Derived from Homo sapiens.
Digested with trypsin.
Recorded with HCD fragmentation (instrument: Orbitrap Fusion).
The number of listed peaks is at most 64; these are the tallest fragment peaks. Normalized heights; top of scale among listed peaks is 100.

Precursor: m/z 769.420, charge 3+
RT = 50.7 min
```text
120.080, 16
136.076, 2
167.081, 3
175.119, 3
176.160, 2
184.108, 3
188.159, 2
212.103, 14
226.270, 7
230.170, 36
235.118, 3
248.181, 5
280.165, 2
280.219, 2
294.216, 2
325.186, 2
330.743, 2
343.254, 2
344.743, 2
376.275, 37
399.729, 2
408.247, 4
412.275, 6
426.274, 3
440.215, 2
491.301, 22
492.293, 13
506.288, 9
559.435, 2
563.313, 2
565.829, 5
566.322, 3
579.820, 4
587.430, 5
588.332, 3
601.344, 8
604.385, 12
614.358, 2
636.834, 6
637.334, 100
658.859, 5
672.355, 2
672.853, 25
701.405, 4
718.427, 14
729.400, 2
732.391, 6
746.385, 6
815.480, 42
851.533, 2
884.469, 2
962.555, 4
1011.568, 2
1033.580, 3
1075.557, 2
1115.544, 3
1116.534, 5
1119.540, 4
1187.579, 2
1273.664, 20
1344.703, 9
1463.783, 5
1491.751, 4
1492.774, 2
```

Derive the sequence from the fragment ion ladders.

The precursor at m/z 769.420, charge 3+, has a neutral mass of 2305.238 Da.

y ions read from the C-terminal end; the starting point is water plus a proton (19.018):
y1 376.275: +357.257 = K(+229.16)
y2 491.301: +115.026 = D
y3 604.385: +113.084 = L/I
y4 718.427: +114.042 = N
y5 815.480: +97.053 = P
y6 962.555: +147.075 = F
y7 1033.580: +71.025 = A
Last y -> MH+ (whole peptide): 1272.67 = an unread stretch

b ladder, starting at 1.007 for a proton, read from the N-terminus:
b1 587.430: +586.423 = K(+229.16) with the terminal +229.16
b3 851.533: +264.103 = maybe T + Y; order not shown
b4 1011.568: +160.035 = C(+57.02)
b6 1273.664: +262.096 = maybe D + F, or M + M; order not shown
b7 1344.703: +71.039 = A

Reading, N- to C-terminus: [TMT6plex]-K[TMT6plex][264.103 Da]C[Carbamidomethyl][262.096 Da]AFPNLDK[TMT6plex] (unresolved stretches are given as masses). L = Leu or Ile.

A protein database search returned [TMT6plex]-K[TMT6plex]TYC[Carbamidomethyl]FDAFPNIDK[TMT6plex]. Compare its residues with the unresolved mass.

The gap of 264.103 is TY, calculated 264.111.
The gap of 262.096 is FD, calculated 262.095.
Calculated mass 2305.239 Da; observed 2305.238 Da.

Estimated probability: 99%
Annotation: 637.334 [b6(2+)]; 815.480 [y5]; 376.275 [y1]; 230.170 [cleaved tag]; 672.853 [b7(2+)]; 491.301 [y2]; 1273.664 [b6]; 120.080 [F immonium]; 212.103 [int(PN)]; 718.427 [y4]; 604.385 [y3]; 506.288 [b4(2+)]; 1344.703 [b7]; 746.385 [b8(2+)]; 587.430 [b1]; 579.820 [b5(2+)]; 408.247 [y5(2+)]; 701.405 [y4-17]; 1491.751 [b8]; 962.555 [y6]; 426.274 [b3(2+)]; 1033.580 [y7]; 184.108 [int(PN-28)]; 136.076 [Y immonium]; 1011.568 [b4]; 294.216 [b1(2+)]; 440.215 [int(PNID)]; 325.186 [int(PNI)]; 399.729 [y5-17(2+)]; 851.533 [b3]; 559.435 [a1]; 344.743 [b2(2+)]